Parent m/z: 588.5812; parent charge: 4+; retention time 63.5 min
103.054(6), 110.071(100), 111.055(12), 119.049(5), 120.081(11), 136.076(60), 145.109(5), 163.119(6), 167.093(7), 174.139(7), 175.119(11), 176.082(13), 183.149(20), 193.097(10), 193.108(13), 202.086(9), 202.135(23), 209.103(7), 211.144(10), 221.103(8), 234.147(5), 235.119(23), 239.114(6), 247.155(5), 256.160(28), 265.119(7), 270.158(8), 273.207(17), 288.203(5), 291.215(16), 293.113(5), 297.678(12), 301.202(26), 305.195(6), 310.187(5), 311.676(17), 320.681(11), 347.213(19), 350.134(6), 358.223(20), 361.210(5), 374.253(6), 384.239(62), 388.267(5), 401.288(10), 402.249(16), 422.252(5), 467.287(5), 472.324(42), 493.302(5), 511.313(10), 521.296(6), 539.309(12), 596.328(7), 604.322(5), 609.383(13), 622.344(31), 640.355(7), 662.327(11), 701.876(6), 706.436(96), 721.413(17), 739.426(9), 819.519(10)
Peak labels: 175.119 y1 | 288.203 y2 | 401.288 y3 | 472.324 y4 | 609.383 y5 | 305.195 y5++ | 706.436 y6 | 819.519 y7 | 701.876 y12++ | 301.202 b2 | 402.249 b3 | 539.309 b4 | 270.158 b4++ | 640.355 b5 | 320.681 b5++ | 739.426 b6 | 384.239 b3-H2O | 521.296 b4-H2O | 622.344 b5-H2O | 311.676 b5-H2O++ | 721.413 b6-H2O | 361.210 b6-H2O++ | 174.139 a1 | 273.207 a2 | 374.253 a3 | 511.313 a4 | 183.149 int PI-CO | 209.103 int HA | 211.144 int PI | 221.103 int TH-H2O | 235.119 int PH | 239.114 int TH | 265.119 int YE-CO | 293.113 int YE | 350.134 int YEG | 110.071 Imm-H | 136.076 Imm-Y | 145.109 whole tag
Call: (itraq4)-GVTHTVPIYEGYALPHAILR
Conf.: confident, 99%
PTMs: an iTRAQ 4-plex tag on the N-terminus; Precursor mass error: +1.6 ppm; Share of listed intensity explained: 73%; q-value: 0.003; Measured neutral mass: 2350.296 Da; Stretches of unproven order: G1-V2, P7-I8, Y9-A13

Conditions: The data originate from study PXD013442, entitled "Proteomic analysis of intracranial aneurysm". The analysed material came from Homo sapiens. Experimental condition: material: brain vessel tissue; groups in itraq mix: control and three intracranial aneurysm subgroups (pooled). The peptides result from digestion with trypsin. Spectra from LTQ Orbitrap, fragmentation method HCD.